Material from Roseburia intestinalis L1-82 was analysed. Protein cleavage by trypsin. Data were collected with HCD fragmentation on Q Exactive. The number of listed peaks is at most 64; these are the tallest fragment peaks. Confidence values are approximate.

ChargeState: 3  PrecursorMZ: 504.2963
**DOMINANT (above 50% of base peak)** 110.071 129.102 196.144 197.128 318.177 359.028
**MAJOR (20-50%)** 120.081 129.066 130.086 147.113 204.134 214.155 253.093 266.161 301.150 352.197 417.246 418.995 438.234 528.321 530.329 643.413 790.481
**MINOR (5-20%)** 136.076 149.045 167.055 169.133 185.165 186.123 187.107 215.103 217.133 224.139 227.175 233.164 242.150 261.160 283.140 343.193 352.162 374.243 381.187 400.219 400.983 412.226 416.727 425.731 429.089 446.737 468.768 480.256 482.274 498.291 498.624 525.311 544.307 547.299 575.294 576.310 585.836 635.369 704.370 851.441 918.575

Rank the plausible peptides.
QIVDHKFILVNGK - 99%

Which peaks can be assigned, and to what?
imm. H (110.071), imm. F (120.081), y1-H2O (129.102), y1-NH3 (130.086), y1 (147.113), y2-H2O (186.123), y2-NH3 (187.107), y2 (204.134), a2 (214.155), int VD (215.103), b2-H2O (224.139), int IL (227.175), int FI-CO (233.164), b2 (242.150), int DH (253.093), int FI (261.160), int HK (266.161), y3-NH3 (301.150), y3 (318.177), int VDH (352.162), b6-H2O 2+ (352.197), int FIL (374.243), int DHK (381.187), y4-NH3 (400.219), y4 (417.246), b7-H2O 2+ (425.731), b4-H2O (438.234), int VDHK (480.256), b8-H2O 2+ (482.274), p-H2O 3+ (498.291), p-NH3 3+ (498.624), y9 2+ (528.321), y5 (530.329), b5-H2O (575.294), y10 2+ (585.836), y11 2+ (635.369), y6 (643.413), b6-NH3 (704.370), y7 (790.481), b7-NH3 (851.441), y8 (918.575)